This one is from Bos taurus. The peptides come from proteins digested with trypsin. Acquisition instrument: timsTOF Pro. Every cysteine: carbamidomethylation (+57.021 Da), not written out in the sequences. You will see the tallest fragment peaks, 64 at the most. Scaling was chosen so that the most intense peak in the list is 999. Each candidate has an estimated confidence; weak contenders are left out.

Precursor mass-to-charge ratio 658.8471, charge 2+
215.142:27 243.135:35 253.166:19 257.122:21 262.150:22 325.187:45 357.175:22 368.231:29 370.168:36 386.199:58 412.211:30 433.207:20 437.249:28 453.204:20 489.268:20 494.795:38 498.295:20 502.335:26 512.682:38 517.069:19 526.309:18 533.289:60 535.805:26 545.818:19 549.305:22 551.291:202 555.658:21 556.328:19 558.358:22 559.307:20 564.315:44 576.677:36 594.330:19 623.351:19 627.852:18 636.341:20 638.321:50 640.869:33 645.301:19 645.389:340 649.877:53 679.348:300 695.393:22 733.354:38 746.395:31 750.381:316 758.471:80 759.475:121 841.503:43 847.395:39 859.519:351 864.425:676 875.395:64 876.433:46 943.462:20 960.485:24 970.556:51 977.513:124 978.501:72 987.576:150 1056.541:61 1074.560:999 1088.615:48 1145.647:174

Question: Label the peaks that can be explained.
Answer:
m/z 437.249: y3 +YVR
m/z 551.291: y4 +N
m/z 679.348: y5 +Q
m/z 750.381: y6 +A
m/z 864.425: y7 +N
m/z 977.513: y8 +I
m/z 489.268: y8(2+)
m/z 1074.560: y9 +P
m/z 594.330: y10(2+) +L
m/z 243.135: b2 +EL
m/z 733.354: y6-NH3
m/z 847.395: y7-NH3
m/z 960.485: y8-NH3
m/z 549.305: b5-H2O
m/z 215.142: a2
m/z 325.187: int. PIN
m/z 638.321: int. PINAQN

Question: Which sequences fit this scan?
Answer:
- ELPINAQNYVR - very high, 99%
Further peaks fit a co-eluting peptide: AVGTQTLSGAGLLK, 2+, precursor 658.38. Ions: y6 558.358, y7 645.389, y8 758.471, y9 859.519, y10 987.576, y12 1145.647